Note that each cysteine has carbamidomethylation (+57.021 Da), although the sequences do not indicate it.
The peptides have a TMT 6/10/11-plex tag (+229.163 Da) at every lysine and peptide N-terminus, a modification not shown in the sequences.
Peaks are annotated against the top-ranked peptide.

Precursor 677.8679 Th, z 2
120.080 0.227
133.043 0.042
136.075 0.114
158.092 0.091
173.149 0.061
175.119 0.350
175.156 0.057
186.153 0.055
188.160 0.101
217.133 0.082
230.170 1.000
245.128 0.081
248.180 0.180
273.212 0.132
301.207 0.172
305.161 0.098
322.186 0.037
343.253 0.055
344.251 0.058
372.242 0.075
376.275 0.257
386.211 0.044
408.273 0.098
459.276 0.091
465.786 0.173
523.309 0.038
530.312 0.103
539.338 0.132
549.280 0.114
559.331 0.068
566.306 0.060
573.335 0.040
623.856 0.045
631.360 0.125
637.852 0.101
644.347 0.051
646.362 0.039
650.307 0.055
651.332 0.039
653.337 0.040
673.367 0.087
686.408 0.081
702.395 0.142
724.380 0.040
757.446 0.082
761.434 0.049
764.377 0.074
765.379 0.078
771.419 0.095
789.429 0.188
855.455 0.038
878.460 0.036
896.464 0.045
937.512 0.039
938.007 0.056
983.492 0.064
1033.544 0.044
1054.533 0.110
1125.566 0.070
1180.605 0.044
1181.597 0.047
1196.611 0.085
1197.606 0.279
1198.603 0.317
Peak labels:
* 230.170 = tag ion
* 175.119 = y1
* 120.080 = imm(F)
* 789.429 = b7
* 301.207 = b1
* 702.395 = b6
* 273.212 = a1
* 631.360 = b5
* 549.280 = y4-NH3
* 1054.533 = y10
* 530.312 = b4
* 305.161 = y2-NH3
* 771.419 = b7-H2O
* 158.092 = y1-NH3
* 459.276 = b3
* 372.242 = b2
* 983.492 = y9
* 566.306 = y4
* 344.251 = a2
* 761.434 = a7
* 896.464 = y8
* 1180.605 = b10
* 1033.544 = b9
* 653.337 = y5
* 724.380 = y6
* 322.186 = y2
* 878.460 = y8-H2O
Putative peptide: AASATASPFFR (confidence 99%)
Modifications: only the fixed ones
Formula: C59[13C]4H96N15[15N]O17
Monoisotopic mass: 1353.7244 Da
Error: -2.3 ppm
Backbone bonds with an ion: 9 of 10
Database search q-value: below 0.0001
From protein: Armadillo repeat-containing protein 5 (ARMC5, Q96C12)
Protein positions: 765-775
Taxon: Homo sapiens
Measured neutral mass: 1353.721 Da
Order not fixed by the main ion series: P8-F9

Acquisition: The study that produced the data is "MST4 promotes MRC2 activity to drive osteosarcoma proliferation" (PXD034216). The biological source of the sample is Homo sapiens. The sample: strain: SaOS-2; material: osteosarcoma cells; tmt mix: MST4 overexpression and empty vector control, three replicates each. Enzyme: trypsin. The peptide ions were fragmented by HCD; the mass spectrometer was Orbitrap Fusion.